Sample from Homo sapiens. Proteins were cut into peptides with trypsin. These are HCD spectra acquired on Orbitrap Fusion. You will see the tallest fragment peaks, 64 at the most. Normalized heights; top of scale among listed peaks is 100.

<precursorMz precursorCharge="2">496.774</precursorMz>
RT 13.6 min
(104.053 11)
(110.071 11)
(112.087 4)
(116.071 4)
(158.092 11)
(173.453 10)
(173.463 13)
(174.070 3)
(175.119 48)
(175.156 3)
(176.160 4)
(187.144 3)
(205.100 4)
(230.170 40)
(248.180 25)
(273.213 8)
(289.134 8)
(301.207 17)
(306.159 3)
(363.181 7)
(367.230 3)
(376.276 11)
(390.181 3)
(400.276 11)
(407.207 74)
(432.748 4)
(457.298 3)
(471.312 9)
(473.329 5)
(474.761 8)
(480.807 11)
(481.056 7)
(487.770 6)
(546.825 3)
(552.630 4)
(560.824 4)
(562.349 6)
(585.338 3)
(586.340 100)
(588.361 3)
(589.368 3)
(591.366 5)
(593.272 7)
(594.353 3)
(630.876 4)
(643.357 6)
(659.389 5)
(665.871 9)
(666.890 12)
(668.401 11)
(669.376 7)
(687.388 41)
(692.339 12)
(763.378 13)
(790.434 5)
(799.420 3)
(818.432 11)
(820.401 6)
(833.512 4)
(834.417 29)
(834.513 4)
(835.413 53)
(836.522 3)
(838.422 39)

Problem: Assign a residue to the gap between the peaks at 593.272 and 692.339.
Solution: The spacing of 99.067 matches valine (V), whose residue mass is 99.068.

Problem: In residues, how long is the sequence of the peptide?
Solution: 7 amino acid residues.

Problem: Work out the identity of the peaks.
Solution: 104.053 -> Imm-M; 112.087 -> Imm-R-NH3; 158.092 -> y1-NH3; 175.119 -> y1; 230.170 -> tag ion; 273.213 -> a1; 301.207 -> b1; 400.276 -> b2; 471.312 -> b3; 487.770 -> precursor-H2O²⁺; 593.272 -> y5; 692.339 -> y6; 790.434 -> a6; 818.432 -> b6

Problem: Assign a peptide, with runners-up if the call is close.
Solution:
* (tmt)-AVAEM(ox)AR, probability 0.90